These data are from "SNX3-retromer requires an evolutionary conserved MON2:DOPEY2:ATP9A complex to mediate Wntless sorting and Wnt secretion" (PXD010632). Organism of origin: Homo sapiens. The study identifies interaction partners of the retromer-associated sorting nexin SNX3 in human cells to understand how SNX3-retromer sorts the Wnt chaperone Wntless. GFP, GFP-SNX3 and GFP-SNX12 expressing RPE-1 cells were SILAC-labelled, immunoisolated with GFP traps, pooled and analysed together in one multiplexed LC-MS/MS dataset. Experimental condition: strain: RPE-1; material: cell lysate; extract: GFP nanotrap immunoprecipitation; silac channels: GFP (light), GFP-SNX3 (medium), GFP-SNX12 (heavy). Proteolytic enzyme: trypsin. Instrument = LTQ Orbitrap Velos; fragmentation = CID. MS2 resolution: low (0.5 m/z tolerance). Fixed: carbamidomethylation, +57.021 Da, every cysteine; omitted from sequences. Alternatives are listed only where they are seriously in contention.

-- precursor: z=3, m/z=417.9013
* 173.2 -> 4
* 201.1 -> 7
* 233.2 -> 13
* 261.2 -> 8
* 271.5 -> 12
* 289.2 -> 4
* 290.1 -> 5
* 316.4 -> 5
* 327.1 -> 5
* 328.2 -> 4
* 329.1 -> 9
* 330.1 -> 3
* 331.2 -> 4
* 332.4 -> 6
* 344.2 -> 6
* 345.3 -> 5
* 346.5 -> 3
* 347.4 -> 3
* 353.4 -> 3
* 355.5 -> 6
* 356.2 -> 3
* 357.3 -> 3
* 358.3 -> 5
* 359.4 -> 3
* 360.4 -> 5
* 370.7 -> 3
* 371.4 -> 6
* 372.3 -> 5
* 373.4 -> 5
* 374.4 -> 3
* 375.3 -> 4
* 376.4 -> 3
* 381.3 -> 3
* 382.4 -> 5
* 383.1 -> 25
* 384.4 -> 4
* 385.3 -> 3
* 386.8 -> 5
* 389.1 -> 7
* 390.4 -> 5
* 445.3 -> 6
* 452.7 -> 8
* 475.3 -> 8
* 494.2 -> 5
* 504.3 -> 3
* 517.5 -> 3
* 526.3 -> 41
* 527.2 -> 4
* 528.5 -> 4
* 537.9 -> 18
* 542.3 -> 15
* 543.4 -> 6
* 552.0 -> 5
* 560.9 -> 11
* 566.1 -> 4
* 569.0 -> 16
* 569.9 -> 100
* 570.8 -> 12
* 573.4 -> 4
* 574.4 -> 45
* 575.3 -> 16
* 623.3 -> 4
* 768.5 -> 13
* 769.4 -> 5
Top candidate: LSM(ox)K(+8)PEPLFR(+10) (0.99)
Mods: oxidation on M3, a heavy SILAC label on K4 and a heavy SILAC label on R10 | Elemental formula: C44[13C]12H92N8[15N]6O15S | Monoisotopic mass: 1250.6812 Da | Precursor error: +0.7 ppm | Matched intensity: 38% | Backbone bonds with an ion: 6 of 9 | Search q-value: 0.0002 | Protein: Microtubule-associated protein 1B (MAP1B, P46821) | Position in protein: 391-400
Interpreted peaks: y3 445.3 | y4 542.3 | y6 768.5 | y7(2+) 452.7 | y8(2+) 526.3 | y9(2+) 569.9 | b2 201.1 | y9-18(2+) 560.9 | a2 173.2 | y4+i 543.4 | y6+i 769.4